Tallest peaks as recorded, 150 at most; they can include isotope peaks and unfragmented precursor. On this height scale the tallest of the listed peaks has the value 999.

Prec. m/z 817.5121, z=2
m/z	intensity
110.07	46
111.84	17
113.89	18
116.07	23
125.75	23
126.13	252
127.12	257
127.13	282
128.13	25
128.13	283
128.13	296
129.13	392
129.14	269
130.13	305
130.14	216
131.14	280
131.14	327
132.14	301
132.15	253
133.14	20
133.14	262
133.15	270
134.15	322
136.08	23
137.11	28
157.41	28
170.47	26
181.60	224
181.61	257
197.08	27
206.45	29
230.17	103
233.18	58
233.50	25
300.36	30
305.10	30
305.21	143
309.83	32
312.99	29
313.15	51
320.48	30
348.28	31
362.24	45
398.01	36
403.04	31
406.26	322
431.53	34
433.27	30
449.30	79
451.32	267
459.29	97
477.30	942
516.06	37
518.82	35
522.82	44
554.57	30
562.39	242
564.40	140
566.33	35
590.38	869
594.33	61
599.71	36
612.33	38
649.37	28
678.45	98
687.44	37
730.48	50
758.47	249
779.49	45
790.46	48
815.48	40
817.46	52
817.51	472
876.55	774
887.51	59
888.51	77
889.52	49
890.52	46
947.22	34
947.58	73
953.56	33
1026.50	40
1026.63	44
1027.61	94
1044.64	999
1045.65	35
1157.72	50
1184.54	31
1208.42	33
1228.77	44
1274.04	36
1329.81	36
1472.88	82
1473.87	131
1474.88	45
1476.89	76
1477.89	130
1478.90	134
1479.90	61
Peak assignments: y9 at 1044.64, b2 at 477.30, b3 at 590.38, y7 at 876.55, p²⁺ at 817.51, tag reporter at 129.13, tag reporter at 131.14, tag reporter at 134.15, b1 at 406.26, tag reporter at 130.13, tag reporter at 132.14, tag reporter at 128.13, tag reporter at 128.13, tag reporter at 127.13, tag reporter at 131.14, tag reporter at 133.15, tag reporter at 129.14, tag reporter at 133.14, tag reporter at 127.12, tag reporter at 132.15, tag reporter at 126.13, b5 at 758.47, a3 at 562.39, tag reporter at 130.14, tag ion at 305.21, b2-H2O at 459.29, y9-NH3 at 1027.61, a2 at 449.30, y8 at 947.58, y10 at 1157.72, a5 at 730.48, imm H at 110.07, y9²⁺ at 522.82, y11 at 1228.77, b4 at 687.44, y9 M+1 at 1045.65, tag reporter at 128.13, tag reporter at 133.14
Best hit: (tmtpro)-TAIPAQPLRHLL
How sure: outside chance, 35%
Neutral mass: 1633.010 Da

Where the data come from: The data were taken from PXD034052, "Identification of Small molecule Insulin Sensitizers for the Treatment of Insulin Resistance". Sample organism: Mus musculus. Reduction, alkylation, SP3 cleanup, trypsin/Lys-C digestion, TMTpro-16plex labelling, pooling, basic pH reverse-phase fractionation (24 fractions, 12 analysed), stage-tip desalting, LC-MS/MS on Orbitrap Eclipse. Recorded for this sample: multiplex: pooled TMTpro-16plex channels of mixed experimental conditions. Proteins were cut into peptides with trypsin. Note that the data were acquired on Orbitrap Eclipse with HCD fragmentation.